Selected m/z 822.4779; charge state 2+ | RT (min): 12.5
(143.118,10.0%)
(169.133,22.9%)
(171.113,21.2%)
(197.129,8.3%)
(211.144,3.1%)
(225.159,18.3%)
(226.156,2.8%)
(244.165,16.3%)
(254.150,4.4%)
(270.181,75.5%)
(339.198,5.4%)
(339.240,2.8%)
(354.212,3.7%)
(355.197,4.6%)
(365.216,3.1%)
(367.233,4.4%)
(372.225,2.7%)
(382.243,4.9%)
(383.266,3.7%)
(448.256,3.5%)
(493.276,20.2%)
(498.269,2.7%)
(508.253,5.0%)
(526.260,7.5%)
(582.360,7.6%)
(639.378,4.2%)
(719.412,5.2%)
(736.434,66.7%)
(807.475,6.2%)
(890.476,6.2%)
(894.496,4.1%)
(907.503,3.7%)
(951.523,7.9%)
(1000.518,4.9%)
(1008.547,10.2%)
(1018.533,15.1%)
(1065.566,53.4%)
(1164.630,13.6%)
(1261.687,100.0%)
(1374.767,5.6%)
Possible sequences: {"GLVLPVGGGSAPGPLQPK": "high, 99%"}
Modified residues: none; Elemental formula: C75H126N20O21; Error: +0.4 ppm; Bonds covered: 14 of 17; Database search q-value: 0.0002; Residues whose order the peaks leave open: G1-L2, P14-L15, P17-K18
Fragment assignments: y2 at 244.165, y3 at 372.225, y5 at 582.360, y6 at 639.378, y7 at 736.434, y8 at 807.475, y9 at 894.496, y10 at 951.523, y11 at 1008.547, y12 at 1065.566, y13 at 1164.630, y14 at 1261.687, y15 at 1374.767, b2 at 171.113, b3 at 270.181, b4 at 383.266, y2-18 at 226.156, y3-18 at 354.212, y3-17 at 355.197, y7-17 at 719.412, a2 at 143.118, internal-PV-28 at 169.133, internal-PV at 197.129, internal-LP at 211.144, internal-PVG at 254.150, internal-PGPL at 365.216, internal-LPVG at 367.233, internal-PGPLQ at 493.276

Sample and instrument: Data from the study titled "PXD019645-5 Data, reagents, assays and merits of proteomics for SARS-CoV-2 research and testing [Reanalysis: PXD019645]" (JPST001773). Digestion: trypsin. The mass spectrometer used for acquisition was Orbitrap Fusion Lumos.